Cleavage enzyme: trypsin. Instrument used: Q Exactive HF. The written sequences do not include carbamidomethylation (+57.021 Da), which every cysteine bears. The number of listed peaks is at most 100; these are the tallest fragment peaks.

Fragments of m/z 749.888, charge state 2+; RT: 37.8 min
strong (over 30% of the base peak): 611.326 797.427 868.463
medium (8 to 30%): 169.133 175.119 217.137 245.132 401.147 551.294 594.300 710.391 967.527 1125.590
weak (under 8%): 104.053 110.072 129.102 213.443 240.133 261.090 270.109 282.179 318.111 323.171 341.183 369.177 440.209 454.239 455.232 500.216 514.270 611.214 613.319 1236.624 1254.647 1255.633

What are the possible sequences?
IMEGTVASVPPQGGR (firm)

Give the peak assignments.
104.05 → M immonium
175.12 → y(1)
217.14 → a(2)
245.13 → b(2)
261.09 → int(ME)
318.11 → int(MEG)
323.17 → int(PPQ)
514.27 → y(5)
594.30 → y(6)-NH3
611.33 → y(6)
710.39 → y(7)
797.43 → y(8)
868.46 → y(9)
967.53 → y(10)
1125.59 → y(12)
1236.62 → y(13)-H2O
1254.65 → y(13)

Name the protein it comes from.
ATP-dependent Clp protease ATP-binding subunit ClpX (clpX, A0A1I7NGC1, Hyphomicrobium facile), residues 208 to 222; the same sequence is also encoded elsewhere (other genes: 1).